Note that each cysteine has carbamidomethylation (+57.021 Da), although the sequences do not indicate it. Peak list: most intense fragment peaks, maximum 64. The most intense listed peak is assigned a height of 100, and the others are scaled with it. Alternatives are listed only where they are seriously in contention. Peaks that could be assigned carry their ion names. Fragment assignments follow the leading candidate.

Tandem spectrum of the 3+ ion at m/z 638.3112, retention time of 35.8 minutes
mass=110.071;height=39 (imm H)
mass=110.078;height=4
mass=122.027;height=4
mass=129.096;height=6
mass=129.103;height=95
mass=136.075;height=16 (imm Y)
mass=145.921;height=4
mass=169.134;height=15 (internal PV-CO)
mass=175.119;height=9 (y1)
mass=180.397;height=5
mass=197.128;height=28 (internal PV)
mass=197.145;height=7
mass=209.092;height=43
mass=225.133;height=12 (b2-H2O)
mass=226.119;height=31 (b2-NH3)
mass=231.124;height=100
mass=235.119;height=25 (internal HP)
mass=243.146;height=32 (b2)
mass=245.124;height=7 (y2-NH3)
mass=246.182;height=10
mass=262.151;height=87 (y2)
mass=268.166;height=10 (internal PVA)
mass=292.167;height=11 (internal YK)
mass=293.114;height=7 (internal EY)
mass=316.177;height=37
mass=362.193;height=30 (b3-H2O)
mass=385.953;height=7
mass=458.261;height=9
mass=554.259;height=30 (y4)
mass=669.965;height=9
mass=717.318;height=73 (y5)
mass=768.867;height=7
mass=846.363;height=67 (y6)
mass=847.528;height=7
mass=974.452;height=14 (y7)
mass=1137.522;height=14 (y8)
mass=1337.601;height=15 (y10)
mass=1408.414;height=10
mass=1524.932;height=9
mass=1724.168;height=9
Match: NKHPVAEYKEYYESR, probability 99%
Modified residues: none
Formula: C86H125N23O27
Matched intensity: 60%
Bonds covered: 9 of 14
From protein: Procollagen galactosyltransferase 2 (COLGALT2, Q8IYK4)
Measured neutral mass: 1911.912 Da

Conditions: Sample species: Homo sapiens. Frag. method: HCD.